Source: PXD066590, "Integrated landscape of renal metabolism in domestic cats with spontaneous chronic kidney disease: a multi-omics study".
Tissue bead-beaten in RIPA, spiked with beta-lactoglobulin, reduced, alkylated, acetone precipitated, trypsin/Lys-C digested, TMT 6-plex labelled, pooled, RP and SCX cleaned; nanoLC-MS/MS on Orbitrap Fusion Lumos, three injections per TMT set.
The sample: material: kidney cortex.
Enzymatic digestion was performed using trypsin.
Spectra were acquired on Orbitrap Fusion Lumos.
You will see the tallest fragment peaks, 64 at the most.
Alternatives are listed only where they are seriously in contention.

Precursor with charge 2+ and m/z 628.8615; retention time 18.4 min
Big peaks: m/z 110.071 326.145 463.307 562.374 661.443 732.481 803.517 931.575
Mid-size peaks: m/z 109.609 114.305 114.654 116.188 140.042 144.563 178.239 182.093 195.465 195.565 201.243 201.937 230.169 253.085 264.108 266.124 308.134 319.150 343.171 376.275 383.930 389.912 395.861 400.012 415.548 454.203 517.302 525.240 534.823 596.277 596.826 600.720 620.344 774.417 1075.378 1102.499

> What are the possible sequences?
STHQAAVVSK[TMT6plex] (high, 99%)

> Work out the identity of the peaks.
376.275	y1
463.307	y2
562.374	y3
661.443	y4
732.481	y5
803.517	y6
931.575	y7
534.823	y8++
326.145	b3
454.203	b4
525.240	b5
596.277	b6
308.134	b3-H2O
620.344	p-NH3++
266.124	int HQ
110.071	immonium H
230.169	whole tag

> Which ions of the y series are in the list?
y1, y2, y3, y4, y5, y6, y7 and y8.

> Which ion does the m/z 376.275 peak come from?
The signal at m/z 376.275 corresponds to y1, namely the last residue (K), charge 1+.

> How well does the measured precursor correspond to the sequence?
Calculated m/z 628.8616 implies an error of -0.2 ppm.

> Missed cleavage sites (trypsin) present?
Zero.